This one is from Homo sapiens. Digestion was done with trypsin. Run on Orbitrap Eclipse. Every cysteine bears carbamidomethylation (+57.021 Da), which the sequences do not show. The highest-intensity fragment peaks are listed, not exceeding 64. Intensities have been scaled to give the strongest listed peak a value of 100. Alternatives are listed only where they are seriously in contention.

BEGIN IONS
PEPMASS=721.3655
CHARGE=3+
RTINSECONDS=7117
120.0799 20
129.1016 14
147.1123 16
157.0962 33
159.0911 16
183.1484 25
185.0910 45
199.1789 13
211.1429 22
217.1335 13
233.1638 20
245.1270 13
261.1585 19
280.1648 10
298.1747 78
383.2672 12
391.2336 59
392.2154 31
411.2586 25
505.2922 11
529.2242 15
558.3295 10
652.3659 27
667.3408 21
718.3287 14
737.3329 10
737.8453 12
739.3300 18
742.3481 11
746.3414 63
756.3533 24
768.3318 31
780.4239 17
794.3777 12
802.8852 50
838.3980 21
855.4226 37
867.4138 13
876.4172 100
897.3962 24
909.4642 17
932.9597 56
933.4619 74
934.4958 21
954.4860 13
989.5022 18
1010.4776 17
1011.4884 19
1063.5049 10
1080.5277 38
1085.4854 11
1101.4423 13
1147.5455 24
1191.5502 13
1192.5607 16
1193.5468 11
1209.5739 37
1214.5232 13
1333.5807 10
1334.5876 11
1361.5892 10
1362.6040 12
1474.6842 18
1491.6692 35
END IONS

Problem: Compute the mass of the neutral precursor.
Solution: First m/z − 1.00728, then × 3: 2161.075 Da.

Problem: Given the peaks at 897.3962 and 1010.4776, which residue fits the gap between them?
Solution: Difference 113.0814, in line with leucine or isoleucine (L/I) (residue mass 113.0841).

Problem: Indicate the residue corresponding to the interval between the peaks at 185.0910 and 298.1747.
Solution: Difference 113.0837, in line with leucine or isoleucine (L/I) (residue mass 113.0841).

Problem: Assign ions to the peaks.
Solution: {"y1 +K": 147.11, "y3 +PF": 391.23, "y5 +FE": 667.34, "y7 +DD": 897.40, "y8 +I": 1010.48, "y9 +H": 1147.55, "y11 +GE": 1333.58, "y13 +GT": 1491.67, "y13^2": 746.34, "y14^2 +I": 802.89, "y15^2 +F": 876.42, "y16^2 +I": 932.96, "y17^2 +I": 989.50, "b2 +SP": 185.09, "b3 +I": 298.17, "b4 +I": 411.26, "b5 +F": 558.33, "y1-H2O": 129.10, "y13-H2O^2": 737.33, "y14-NH3^2": 794.38, "y15-H2O^2": 867.41, "b3-H2O": 280.16, "a2": 157.10, "a4": 383.27, "int. PI-CO": 183.15, "int. PI": 211.14, "int. PF-CO": 217.13, "int. IF-CO": 233.16, "int. PF": 245.13, "int. IF": 261.16, "imm F": 120.08, "y16^2 M+1": 933.46, "y8 M+1": 1011.49, "y11 M+1": 1334.59}

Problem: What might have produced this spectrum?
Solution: SPIIFIGTGEHIDDFEPFK
Confidence: 0.99
Looks chimeric with: LGEDNINVVEGNEQFISASK, 3+, precursor 721.69. Ions: y4 392.22, b5 529.22, y6 652.37, b7 756.35, y7 780.42, b8 855.42, y8 909.46, b9 954.49, y10 1080.53, y11 1209.57